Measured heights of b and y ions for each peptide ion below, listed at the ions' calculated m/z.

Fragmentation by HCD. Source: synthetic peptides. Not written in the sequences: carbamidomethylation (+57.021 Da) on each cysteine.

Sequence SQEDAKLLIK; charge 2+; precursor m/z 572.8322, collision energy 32
147.113;480 = y1
216.098;919 = b2
260.197;220 = y2
343.252;30 = y6(2+)
345.140;90 = b3
373.281;120 = y3
443.237;20 = b8(2+)
460.167;50 = b4
465.287;60 = y8(2+)
486.365;180 = y4
529.316;90 = y9(2+)
531.205;70 = b5
614.460;120 = y5
659.299;50 = b6
685.497;230 = y6
772.384;180 = b7
800.524;390 = y7
885.468;270 = b8
929.567;999 = y8
998.552;110 = b9

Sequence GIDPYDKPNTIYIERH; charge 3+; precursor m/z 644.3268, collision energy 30
156.077;90 = y1
156.593;20 = y2(2+)
171.113;350 = b2
286.140;270 = b3
312.178;70 = y2
359.188;110 = y5(2+)
441.220;120 = y3
554.305;220 = y4
571.801;50 = y9(2+)
635.849;160 = y10(2+)
693.362;130 = y11(2+)
717.368;699 = y5
745.880;50 = b13(2+)
774.894;190 = y12(2+)
823.420;999 = y13(2+)
830.452;60 = y6
880.934;330 = y14(2+)
888.452;30 = b15(2+)
1045.542;30 = y8
1101.521;50 = b10
1142.595;290 = y9

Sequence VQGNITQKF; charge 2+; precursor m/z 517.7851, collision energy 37
166.086;330 = y1
228.134;789 = b2
285.156;420 = b3
294.181;999 = y2
399.199;110 = b4
422.240;190 = y3
468.251;30 = y8(2+)
512.283;50 = b5
523.287;549 = y4
636.372;140 = y5
750.414;50 = y6
807.436;689 = y7
935.495;110 = y8

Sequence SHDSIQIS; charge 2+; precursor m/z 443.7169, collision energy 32
106.050;323 = y1
110.071;114 = immonium H
219.134;312 = y2
225.098;614 = b2
270.624;21 = b5(2+)
334.654;31 = b6(2+)
340.125;479 = b3
427.157;833 = b4
540.241;999 = b5
668.300;978 = b6
781.384;31 = b7

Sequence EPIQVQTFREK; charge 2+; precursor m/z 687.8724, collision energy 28
147.113;70 = y1
227.103;60 = b2
276.155;50 = y2
340.187;40 = b3
432.257;130 = y3
454.253;30 = y7(2+)
468.245;110 = b4
518.283;230 = y8(2+)
550.298;60 = b9(2+)
567.314;90 = b5
574.825;280 = y9(2+)
579.325;190 = y4
623.351;529 = y10(2+)
680.373;509 = y5
695.372;50 = b6
808.431;999 = y6
907.500;689 = y7
1035.558;470 = y8
1099.589;30 = b9
1148.642;160 = y9
1228.632;50 = b10